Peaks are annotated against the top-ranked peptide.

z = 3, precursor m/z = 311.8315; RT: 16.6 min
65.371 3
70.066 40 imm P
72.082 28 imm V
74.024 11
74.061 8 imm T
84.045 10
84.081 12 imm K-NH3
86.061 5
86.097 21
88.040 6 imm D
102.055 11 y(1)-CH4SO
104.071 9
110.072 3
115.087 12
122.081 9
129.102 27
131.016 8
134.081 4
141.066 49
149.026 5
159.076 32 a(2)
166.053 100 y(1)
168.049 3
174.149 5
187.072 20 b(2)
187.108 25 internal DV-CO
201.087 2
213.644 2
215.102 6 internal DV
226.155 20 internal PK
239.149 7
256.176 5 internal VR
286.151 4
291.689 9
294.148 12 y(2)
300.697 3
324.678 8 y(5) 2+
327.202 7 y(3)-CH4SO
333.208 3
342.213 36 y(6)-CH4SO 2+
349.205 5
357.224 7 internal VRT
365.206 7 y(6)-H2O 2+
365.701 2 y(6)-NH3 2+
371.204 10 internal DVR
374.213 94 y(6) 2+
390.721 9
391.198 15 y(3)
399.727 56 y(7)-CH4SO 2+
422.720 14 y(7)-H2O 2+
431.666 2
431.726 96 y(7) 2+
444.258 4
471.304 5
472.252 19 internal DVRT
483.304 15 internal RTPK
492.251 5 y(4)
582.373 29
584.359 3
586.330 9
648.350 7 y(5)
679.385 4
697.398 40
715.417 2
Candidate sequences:
1. ADVRTPKM[Oxidation], 0.99
Modified residues: oxidation on M8; Formula: C38H68N12O13S; Calculated monoisotopic mass: 932.4750 Da; Error: -2.4 ppm; Matched intensity: 69%; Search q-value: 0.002; Precursor neutral mass: 932.473 Da; Order taken from the database: none

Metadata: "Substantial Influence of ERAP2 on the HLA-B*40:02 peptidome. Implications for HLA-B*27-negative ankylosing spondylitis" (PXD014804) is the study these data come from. The sample was obtained from Homo sapiens. Sample preparation did not include digestion with a protease. Spectra were recorded on Q Exactive using HCD fragmentation.